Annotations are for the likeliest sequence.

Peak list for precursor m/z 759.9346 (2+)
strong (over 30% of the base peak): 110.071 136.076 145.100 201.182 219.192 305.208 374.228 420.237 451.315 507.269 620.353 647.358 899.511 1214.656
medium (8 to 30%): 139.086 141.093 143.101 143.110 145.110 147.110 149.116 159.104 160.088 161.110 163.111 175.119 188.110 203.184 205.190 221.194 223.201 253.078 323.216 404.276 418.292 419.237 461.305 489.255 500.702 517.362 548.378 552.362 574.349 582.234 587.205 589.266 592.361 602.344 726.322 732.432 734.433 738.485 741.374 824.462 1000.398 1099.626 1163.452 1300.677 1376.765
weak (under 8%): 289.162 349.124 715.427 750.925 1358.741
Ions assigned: 451.315 is y1 +K[+304.2054], 552.362 is y2 +T, 715.427 is y3 +Y, 899.511 is y5 +PS, 1099.626 is y7 +SL, 420.237 is b1 +[+304.2054]-D, 507.269 is b2 +S, 620.353 is b3 +L, 489.255 is b2-H2O, 602.344 is b3-H2O, 592.361 is a3, 750.925 is prec-H2O 2+, 136.076 is imm(Y)
Shortlist:
1) [+304.2054]-DSLPSYTK[+304.2054] - 99%
Molecular formula: C54[13C]14H111N15[15N]2O21
Calculated monoisotopic mass: 1517.8551 Da
Cleavages seen: 6 of 7
Protein match: Hemocyanin (C7M84_018725, A0A3R7P7W3)
Location: 410-417
Protein's organism: Penaeus vannamei
Observed mass: 1517.855 Da
Residues the ladder does not order: P4-S5

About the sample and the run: The analysed material came from Penaeus vannamei. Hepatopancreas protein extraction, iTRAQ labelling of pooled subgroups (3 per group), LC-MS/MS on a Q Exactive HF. The protein sample was treated with trypsin for digestion. These spectra were measured on Q Exactive HF.